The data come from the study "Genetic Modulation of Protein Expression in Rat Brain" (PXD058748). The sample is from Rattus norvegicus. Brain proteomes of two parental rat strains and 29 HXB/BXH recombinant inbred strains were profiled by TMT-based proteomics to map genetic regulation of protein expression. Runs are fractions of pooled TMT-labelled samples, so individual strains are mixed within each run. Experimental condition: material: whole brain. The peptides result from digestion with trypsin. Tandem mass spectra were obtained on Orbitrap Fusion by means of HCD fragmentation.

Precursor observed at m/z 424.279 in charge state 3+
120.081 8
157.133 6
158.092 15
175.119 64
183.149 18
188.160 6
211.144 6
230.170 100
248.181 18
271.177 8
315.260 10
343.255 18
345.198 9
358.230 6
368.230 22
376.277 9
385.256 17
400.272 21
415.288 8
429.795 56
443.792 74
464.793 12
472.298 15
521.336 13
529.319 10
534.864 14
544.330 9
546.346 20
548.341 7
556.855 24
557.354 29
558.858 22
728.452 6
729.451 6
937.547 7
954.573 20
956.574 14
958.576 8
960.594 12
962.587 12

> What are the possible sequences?
[+229.1629]-LEGK[+229.1629]PLR - 0.98

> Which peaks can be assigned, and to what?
[(230.17, "cleaved tag"), (443.79, "b4++"), (175.12, "y1"), (368.23, "y3-NH3"), (400.27, "y5++"), (343.26, "b1"), (385.26, "y3"), (158.09, "y1-NH3"), (472.30, "b2"), (464.79, "y6++"), (315.26, "a1"), (529.32, "b3"), (544.33, "EGK[+229.1629] internal"), (271.18, "y2-NH3")]